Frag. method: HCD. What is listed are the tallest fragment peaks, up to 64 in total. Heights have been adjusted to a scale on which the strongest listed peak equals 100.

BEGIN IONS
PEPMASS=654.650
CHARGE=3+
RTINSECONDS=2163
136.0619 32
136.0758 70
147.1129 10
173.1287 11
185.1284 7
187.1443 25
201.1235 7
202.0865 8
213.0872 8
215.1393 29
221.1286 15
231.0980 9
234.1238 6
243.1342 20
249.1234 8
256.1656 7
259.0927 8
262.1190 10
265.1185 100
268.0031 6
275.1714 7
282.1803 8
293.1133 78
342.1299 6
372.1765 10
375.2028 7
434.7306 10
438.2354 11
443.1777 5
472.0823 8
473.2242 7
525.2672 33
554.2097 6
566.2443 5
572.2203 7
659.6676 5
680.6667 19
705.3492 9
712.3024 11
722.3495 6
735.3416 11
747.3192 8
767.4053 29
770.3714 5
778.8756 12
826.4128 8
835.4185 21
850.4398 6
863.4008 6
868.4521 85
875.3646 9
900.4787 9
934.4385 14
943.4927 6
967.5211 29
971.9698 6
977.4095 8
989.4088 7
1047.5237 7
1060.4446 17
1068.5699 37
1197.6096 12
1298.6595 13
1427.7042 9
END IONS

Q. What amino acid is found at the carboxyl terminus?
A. Asparagine, written N.

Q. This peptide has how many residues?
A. 16 residues long.

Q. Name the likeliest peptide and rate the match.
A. YEIEETETVTKSYQKN 99%

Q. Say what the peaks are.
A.
m/z 136.08: immonium Y
m/z 173.13: internal TV-CO
m/z 201.12: internal TV
m/z 213.09: internal ET-H2O
m/z 215.14: internal EI-CO
m/z 231.10: internal ET
m/z 243.13: internal EI
m/z 259.09: internal EE
m/z 265.12: a2
m/z 293.11: b2
m/z 372.18: internal EIE
m/z 375.20: y6-H2O(2+)
m/z 434.73: y7(2+)
m/z 473.22: internal IEET
m/z 705.35: y12-H2O(2+)
m/z 747.32: b6-H2O
m/z 767.41: y6
m/z 778.88: y13(2+)
m/z 826.41: y14-H2O(2+)
m/z 835.42: y14(2+)
m/z 850.44: y7-H2O
m/z 868.45: y7
m/z 967.52: y8
m/z 977.41: b8-H2O
m/z 1068.57: y9
m/z 1197.61: y10
m/z 1298.66: y11
m/z 1427.70: y12

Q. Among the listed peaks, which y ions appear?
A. y6, y7, y8, y9, y10, y11, y12, y13 and y14.

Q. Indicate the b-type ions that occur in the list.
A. b2.

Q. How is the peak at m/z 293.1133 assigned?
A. m/z 293.1133 is labelled b2, which refers to the first 2 residues (YE), charge 1+.

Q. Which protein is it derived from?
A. Caldesmon (CALD1, Q05682), residues 160 to 175.